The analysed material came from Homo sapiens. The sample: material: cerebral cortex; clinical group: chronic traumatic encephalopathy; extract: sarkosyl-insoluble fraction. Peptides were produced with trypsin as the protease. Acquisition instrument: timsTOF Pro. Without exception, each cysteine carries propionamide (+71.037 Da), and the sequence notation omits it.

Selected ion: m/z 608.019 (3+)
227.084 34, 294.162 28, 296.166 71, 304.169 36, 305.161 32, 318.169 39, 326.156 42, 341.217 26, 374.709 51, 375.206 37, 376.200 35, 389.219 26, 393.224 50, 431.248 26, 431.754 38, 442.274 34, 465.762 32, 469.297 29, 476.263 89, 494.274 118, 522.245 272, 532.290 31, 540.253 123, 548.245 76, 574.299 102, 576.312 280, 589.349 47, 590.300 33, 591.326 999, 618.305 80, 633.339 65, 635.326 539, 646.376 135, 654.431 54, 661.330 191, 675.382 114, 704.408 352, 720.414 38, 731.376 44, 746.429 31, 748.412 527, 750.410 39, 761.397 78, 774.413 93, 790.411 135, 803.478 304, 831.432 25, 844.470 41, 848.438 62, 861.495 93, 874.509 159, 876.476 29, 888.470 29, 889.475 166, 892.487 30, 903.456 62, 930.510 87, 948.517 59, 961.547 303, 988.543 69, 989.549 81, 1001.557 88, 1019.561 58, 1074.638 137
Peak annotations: 393.22 (y3 +AFR); 494.27 (y4 +T); 591.33 (y5 +P); 296.17 (y5++); 704.41 (y6 +L); 803.48 (y7 +V); 874.51 (y8 +A); 961.55 (y9 +S); 1074.64 (y10 +I); 522.25 (b5); 635.33 (b6 +I); 318.17 (b6++); 748.41 (b7 +L); 374.71 (b7++); 861.50 (b8 +I); 431.25 (b8++); 948.52 (b9 +S); 1019.56 (b10 +A); 305.16 (y2-NH3); 376.20 (y3-NH3); 476.26 (y4-H2O); 574.30 (y5-NH3); 618.31 (b6-NH3); 731.38 (b7-NH3); 844.47 (b8-NH3); 930.51 (b9-H2O); 465.76 (b9-H2O++); 1001.56 (b10-H2O); 720.41 (a7); 341.22 (internal NIL)
Assignment: GHVNNILISAVLPTAFR - very high, 99%
Chemical formula: C83H136N24O22 | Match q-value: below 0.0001 | Termini: one end was not made by the enzyme | Residues whose order the peaks leave open: G1-N5, A15-R17